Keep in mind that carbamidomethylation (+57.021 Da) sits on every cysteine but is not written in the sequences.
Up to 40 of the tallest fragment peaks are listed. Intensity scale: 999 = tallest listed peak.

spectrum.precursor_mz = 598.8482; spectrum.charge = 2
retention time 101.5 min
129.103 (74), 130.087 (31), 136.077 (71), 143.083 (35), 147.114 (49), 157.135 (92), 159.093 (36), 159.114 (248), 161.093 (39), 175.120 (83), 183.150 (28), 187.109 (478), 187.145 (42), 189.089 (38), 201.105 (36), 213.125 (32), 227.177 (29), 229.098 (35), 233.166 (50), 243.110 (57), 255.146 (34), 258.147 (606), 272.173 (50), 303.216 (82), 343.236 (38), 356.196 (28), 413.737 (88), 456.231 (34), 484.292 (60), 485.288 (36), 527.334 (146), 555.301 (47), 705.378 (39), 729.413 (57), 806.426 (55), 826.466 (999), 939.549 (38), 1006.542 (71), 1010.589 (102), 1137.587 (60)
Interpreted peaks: 175.120 (y1 +R) | 272.173 (y2 +P) | 485.288 (y4 +NV) | 729.413 (y6 +ML) | 826.466 (y7 +P) | 413.737 (y7^2) | 939.549 (y8 +I) | 1010.589 (y9 +A) | 187.109 (b2 +SV) | 258.147 (b3 +A) | 255.146 (y2-NH3) | 159.114 (a2) | 456.231 (internal-PMLN) | 555.301 (internal-PMLNV)
Rank 1: SVAIPMLNVPR
Chance of being right: 99%
Modifications: none
Elemental formula: C53H93N15O14S
Calculated mass: 1195.6747 Da
Error: +6.0 ppm
Intensity explained: 68%
Observed mass: 1195.682 Da

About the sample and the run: The sample originates from Bombyx mori. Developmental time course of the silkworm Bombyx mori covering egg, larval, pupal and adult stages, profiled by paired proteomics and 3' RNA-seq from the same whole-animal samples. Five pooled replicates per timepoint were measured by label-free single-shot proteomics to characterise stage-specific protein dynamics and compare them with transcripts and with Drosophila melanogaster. Experimental condition: material: whole animal; time: egg, freshly laid (white); stage: egg. Protease used: trypsin. MS/MS on Orbitrap Exploris 480, fragmentation by HCD.